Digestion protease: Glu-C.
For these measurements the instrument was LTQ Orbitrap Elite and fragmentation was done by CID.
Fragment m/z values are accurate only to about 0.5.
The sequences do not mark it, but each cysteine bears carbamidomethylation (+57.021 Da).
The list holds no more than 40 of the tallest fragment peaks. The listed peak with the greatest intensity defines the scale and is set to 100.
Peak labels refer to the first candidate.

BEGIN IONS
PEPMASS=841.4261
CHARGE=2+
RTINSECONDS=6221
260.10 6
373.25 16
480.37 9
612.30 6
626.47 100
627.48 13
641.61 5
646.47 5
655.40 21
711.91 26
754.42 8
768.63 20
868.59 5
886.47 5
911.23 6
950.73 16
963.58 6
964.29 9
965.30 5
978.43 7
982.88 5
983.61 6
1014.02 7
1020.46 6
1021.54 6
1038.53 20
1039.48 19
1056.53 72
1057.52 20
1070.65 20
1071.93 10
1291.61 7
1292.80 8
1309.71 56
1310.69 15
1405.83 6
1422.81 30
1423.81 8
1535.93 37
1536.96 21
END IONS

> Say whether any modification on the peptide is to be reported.
No modifications to list.

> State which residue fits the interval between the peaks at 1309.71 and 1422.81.
gap=113.10; residue=leucine or isoleucine (L/I); residue mass=113.08

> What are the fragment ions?
* 260.10 = y(2) +IQ
* 373.25 = y(3) +L
* 626.47 = y(6) +PGV
* 754.42 = y(7) +Q
* 868.59 = y(8) +N
* 983.61 = y(9) +D
* 1070.65 = y(10) +S
* 612.30 = b(5)
* 1056.53 = b(9)
* 1309.71 = b(12) +PGV
* 1422.81 = b(13) +L
* 1535.93 = b(14) +I
* 1038.53 = b(9)-H2O
* 1291.61 = b(12)-H2O
* 1292.80 = b(12)-NH3
* 1405.83 = b(13)-NH3
* 627.48 = y(6) isotope
* 1057.52 = b(9) isotope
* 1310.69 = b(12) isotope
* 1423.81 = b(13) isotope
* 1536.96 = b(14) isotope

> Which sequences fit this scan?
IFSTYSDNQPGVLIQ
Est. probability: 0.99

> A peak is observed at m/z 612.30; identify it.
Ion: b(5). m/z: 612.30. Corresponds to the first 5 residues (IFSTY), charge 1+.